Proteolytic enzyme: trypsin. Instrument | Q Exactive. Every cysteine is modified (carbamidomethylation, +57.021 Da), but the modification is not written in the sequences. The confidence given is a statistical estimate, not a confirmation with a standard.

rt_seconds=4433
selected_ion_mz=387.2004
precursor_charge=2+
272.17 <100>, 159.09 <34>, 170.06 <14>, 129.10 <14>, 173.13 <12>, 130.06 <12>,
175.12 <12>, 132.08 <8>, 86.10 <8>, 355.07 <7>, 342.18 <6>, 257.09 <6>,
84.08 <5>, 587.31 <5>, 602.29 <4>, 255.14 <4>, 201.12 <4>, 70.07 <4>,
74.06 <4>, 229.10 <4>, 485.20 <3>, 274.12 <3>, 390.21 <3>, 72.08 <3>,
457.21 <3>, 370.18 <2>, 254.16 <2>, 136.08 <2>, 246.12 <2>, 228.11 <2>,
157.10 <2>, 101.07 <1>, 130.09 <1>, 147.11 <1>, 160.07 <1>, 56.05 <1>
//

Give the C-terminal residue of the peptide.
Lysine [K].

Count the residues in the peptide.
Length: 7 residues.

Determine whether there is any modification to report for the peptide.
No modifications to list.

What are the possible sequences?
WSPAQGK (probable, 90%)

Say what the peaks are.
147.11 y1; 587.31 y6; 274.12 b2; 129.10 y1-H2O; 130.09 y1-NH3; 246.12 a2; 70.07 immonium P; 84.08 immonium K-NH3; 101.07 immonium Q; 159.09 immonium W